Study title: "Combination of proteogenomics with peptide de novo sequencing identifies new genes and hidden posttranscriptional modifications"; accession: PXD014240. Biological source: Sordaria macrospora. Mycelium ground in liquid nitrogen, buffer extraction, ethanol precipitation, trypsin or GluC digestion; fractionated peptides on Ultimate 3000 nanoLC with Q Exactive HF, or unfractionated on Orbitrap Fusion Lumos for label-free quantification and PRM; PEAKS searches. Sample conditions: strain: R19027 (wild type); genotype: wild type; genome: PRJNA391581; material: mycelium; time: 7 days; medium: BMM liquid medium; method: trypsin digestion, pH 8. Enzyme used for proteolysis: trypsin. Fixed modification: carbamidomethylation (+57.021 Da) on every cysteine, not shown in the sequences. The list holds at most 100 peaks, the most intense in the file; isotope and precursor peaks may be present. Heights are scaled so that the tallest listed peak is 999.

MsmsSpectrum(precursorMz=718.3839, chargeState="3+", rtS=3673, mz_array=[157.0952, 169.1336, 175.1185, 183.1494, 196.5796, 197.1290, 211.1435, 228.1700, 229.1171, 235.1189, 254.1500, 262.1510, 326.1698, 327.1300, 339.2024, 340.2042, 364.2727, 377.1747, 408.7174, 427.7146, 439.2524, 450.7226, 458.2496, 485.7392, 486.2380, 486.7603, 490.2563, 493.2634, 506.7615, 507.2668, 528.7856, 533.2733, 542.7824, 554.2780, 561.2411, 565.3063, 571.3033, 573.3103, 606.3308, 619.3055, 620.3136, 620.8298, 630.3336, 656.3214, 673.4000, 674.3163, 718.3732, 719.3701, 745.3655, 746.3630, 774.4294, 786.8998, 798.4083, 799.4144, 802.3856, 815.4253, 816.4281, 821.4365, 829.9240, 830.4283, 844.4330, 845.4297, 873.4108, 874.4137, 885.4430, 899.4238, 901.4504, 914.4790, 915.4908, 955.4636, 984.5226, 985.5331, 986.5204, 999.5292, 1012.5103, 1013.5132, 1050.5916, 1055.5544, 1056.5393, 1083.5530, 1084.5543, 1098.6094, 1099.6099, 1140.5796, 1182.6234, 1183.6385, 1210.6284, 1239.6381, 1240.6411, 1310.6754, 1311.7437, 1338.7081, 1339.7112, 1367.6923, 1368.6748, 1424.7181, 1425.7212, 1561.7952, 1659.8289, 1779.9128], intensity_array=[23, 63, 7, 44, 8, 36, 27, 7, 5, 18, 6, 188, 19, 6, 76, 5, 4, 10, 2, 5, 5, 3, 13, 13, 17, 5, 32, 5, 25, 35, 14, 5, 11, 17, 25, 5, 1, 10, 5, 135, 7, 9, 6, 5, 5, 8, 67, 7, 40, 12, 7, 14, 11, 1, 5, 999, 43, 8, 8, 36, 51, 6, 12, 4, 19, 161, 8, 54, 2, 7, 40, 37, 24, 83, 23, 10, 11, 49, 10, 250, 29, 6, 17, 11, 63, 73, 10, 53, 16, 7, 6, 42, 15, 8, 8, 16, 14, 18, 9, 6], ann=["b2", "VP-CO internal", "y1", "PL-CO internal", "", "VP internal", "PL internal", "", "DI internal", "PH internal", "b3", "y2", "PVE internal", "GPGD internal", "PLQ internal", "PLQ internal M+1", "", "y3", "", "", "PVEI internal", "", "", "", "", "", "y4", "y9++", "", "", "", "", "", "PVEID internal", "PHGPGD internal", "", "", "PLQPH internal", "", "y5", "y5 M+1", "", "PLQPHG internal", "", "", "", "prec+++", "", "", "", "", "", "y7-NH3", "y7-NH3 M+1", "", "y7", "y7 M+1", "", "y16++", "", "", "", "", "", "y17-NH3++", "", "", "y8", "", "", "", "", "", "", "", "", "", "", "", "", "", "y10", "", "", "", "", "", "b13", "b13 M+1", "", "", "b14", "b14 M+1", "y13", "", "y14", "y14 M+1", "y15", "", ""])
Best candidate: GVPLQPHGPGDIAVPVEIDSR
Est. probability: 0.90
Molecular formula: C95H153N27O30 | Monoisotopic mass: 2152.1277 Da | Mass error: +1.0 ppm | Share of listed intensity explained: 61% | Cleavages seen: 15 of 20 | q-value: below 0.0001 | Source protein: Uncharacterized protein (SMACR_06571, A0A8S8ZXA8) | Residues: 364-384 | Organism: Sordaria macrospora | Precursor neutral mass: 2152.130 Da | Residues the ladder does not order: G1-V2, L4-Q5, P9-D11, P15-V16